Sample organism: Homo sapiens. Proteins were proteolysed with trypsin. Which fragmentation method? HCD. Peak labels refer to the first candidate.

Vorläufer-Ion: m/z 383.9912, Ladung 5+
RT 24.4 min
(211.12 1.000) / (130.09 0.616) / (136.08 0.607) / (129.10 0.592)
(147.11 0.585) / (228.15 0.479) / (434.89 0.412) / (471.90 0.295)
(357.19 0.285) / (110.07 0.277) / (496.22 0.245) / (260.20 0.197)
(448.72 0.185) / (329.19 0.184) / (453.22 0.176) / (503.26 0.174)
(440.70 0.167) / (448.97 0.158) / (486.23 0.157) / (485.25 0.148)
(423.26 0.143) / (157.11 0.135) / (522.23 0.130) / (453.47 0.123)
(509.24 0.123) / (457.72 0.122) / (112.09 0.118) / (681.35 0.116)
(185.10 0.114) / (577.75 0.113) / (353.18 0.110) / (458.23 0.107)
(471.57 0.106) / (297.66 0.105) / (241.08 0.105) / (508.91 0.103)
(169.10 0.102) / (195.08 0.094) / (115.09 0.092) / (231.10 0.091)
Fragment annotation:
mz,ion
147.11,y1
260.20,y2
423.26,y3
681.35,y5
434.89,y10+++
228.15,b2
357.19,b3
486.23,b4
485.25,b8++
129.10,y1-H2O
130.09,y1-NH3
211.12,b2-NH3
329.19,a3
110.07,Imm-H
112.09,Imm-R-NH3
136.08,Imm-Y
Match: AREEQAQREHEEYLK
Estimated confidence: firm
Modified residues: none
Molecular formula: C80H126N26O29
Monoisotopic mass: 1914.9184 Da
Mass error: +0.6 ppm
Intensity explained: 64%
Protein: DDRGK domain-containing protein 1 (DDRGK1, Q96HY6)
Location: 177-191
Observed mass: 1914.920 Da
Residues the ladder does not order: A1-R2, A6-R8, E9-H10